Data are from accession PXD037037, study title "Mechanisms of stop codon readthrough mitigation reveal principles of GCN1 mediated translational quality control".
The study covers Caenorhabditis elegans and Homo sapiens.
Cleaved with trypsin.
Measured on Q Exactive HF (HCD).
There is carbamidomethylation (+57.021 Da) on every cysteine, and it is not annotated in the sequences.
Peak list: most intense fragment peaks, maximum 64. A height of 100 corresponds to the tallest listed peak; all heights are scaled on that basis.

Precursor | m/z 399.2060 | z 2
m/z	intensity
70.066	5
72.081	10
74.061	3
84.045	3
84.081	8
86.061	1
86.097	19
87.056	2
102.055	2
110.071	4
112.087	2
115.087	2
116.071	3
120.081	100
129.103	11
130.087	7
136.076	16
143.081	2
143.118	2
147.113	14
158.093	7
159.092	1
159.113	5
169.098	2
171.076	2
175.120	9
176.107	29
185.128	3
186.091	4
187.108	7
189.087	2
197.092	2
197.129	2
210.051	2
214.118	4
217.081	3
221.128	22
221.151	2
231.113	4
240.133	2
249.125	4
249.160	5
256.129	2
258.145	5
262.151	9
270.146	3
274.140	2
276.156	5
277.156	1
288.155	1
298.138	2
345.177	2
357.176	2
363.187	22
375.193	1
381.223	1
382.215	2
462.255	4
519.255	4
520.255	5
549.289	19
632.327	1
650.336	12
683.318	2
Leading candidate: FTSVSEK [0.99]
Mods: none; Elemental formula: C35H56N8O13; Monoisotopic mass: 796.3967 Da; Precursor error: +1.0 ppm; Bonds covered: 6 of 6; Observed mass: 796.397 Da; Order taken from the database: none
Explained peaks: imm(V) (72.081); imm(T) (74.061); imm(E-H2O) (84.045); imm(K-NH3) (84.081); imm(E) (102.055); imm(F) (120.081); y1-H2O (129.103); y1-NH3 (130.087); y1 (147.113); SV-CO internal (159.113); SV-H2O internal (169.098); TS-H2O internal (171.076); SV internal (187.108); TS internal (189.087); SE internal (217.081); a2 (221.128); b2-H2O (231.113); b2 (249.125); SVS-H2O internal (256.129); y2-H2O (258.145); TSV-H2O internal (270.146); SVS internal (274.140); y2 (276.156); TSV internal (288.155); y3-H2O (345.177); y3 (363.187); y4 (462.255); y5 (549.289); y6-H2O (632.327); y6 (650.336)